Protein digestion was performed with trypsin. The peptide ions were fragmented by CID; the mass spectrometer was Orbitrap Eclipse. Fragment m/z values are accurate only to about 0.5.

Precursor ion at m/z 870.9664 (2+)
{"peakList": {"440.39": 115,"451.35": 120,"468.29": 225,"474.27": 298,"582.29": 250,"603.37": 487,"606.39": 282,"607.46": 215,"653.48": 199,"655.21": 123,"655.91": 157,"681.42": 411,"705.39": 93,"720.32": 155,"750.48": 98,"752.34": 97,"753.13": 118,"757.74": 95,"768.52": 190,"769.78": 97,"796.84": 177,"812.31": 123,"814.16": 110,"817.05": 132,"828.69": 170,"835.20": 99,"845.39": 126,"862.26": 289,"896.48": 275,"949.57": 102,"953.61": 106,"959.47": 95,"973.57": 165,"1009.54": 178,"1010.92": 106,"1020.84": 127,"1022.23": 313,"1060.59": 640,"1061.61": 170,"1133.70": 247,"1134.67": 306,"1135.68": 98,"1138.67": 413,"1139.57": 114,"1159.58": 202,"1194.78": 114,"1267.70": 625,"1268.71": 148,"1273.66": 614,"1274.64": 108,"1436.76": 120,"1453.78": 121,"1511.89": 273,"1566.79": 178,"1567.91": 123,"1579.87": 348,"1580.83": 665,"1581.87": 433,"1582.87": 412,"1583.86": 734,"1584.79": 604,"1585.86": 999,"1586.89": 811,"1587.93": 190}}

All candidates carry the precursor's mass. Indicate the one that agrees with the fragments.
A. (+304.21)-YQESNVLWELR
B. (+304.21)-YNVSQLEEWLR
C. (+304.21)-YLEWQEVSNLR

B.

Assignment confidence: 99%
Peak identities: a1 (440.39), b1 (468.29), y3 (474.27), b2 (582.29), y4 (603.37), a3 (653.48), b3 (681.42), b4-H2O (750.48), b4 (768.52), y6 (845.39), precursor-H2O^2 (862.26), b5 (896.48), y7 (973.57), b6 (1009.54), y8 (1060.59), y8 isotope (1061.61), b7 (1138.67), b7 isotope (1139.57), y9 (1159.58), b8 (1267.70), b8 isotope (1268.71), y10 (1273.66), y10 isotope (1274.64), b9-NH3 (1436.76), b9 (1453.78), b10 (1566.79), b10 isotope (1567.91)